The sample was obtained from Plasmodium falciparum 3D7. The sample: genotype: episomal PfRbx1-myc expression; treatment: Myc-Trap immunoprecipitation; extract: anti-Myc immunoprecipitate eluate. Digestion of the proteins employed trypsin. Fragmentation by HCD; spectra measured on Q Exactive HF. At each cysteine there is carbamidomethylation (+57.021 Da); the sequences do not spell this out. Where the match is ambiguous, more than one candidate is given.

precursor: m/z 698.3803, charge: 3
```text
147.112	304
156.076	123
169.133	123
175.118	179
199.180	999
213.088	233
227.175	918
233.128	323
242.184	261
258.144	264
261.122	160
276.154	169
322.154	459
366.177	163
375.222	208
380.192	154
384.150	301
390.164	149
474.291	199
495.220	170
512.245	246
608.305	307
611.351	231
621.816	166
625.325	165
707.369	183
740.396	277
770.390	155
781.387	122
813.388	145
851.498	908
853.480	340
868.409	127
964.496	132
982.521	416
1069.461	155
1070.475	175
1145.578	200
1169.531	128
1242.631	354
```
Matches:
* LLIKPDGNPYEIEHVVEK (very high)
Mods: none
Mass error: -0.7 ppm
Share of listed intensity explained: 74%
Backbone bonds with an ion: 12 of 17
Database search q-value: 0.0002
Precursor neutral mass: 2092.119 Da
Matched peaks:
```text
147.112	304 [y1]
156.076	123 [?]
169.133	123 [?]
175.118	179 [?]
199.180	999 [a2]
213.088	233 [internal PD]
227.175	918 [b2]
233.128	323 [internal PY-CO]
242.184	261 [internal IK]
258.144	264 [y2-H2O]
261.122	160 [internal PY]
276.154	169 [y2]
322.154	459 [?]
366.177	163 [internal EHV]
375.222	208 [y3]
380.192	154 [internal IEH]
384.150	301 [internal PDGN]
390.164	149 [internal PYE]
474.291	199 [y4]
495.220	170 [?]
512.245	246 [?]
608.305	307 [?]
611.351	231 [y5]
621.816	166 [y10(2+)]
625.325	165 [?]
707.369	183 [?]
740.396	277 [y6]
770.390	155 [?]
781.387	122 [?]
813.388	145 [y14(2+)]
851.498	908 [b8]
853.480	340 [y7]
868.409	127 [?]
964.496	132 [y8-H2O]
982.521	416 [y8]
1069.461	155 [?]
1070.475	175 [?]
1145.578	200 [y9]
1169.531	128 [?]
1242.631	354 [y10]
```